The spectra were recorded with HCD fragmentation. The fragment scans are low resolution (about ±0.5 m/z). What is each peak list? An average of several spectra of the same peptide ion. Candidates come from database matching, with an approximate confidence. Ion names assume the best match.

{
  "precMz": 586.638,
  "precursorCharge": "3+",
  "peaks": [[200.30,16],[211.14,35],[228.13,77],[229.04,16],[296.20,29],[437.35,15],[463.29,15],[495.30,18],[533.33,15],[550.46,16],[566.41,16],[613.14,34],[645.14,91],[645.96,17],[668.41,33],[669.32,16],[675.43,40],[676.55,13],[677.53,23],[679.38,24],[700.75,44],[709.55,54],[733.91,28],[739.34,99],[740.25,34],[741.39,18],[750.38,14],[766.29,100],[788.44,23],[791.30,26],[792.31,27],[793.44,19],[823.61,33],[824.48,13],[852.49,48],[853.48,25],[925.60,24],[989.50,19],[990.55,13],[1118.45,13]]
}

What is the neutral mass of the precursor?
Neutral mass: 1756.892 Da; formula: (m/z − 1.00728) × 3.

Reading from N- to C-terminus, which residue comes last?
Arginine [R].

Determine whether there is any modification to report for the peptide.
Yes. Modification list: oxidation on M13.

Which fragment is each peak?
668.41 = y5; 739.34 = y6; 852.49 = y7; 989.50 = y8; 495.30 = y8^2; 1118.45 = y9; 645.14 = y11^2; 709.55 = y12^2; 766.29 = y13^2; 228.13 = b2; 792.31 = b14^2; 211.14 = b2-NH3; 669.32 = y5 isotope; 740.25 = y6 isotope; 853.48 = y7 isotope; 990.55 = y8 isotope

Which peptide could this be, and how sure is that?
* LNLEGLEHIAAFM(ox)QR 0.99

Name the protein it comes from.
Glutathione S-transferase GstA (gstA, P0A9D2), residues 170 to 184.

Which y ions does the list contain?
y5, y6, y7, y8, y9, y11, y12 and y13.

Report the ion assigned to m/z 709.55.
At m/z 709.55: y12^2, corresponding to the last 12 residues (EGLEHIAAFMQR), charge 2+.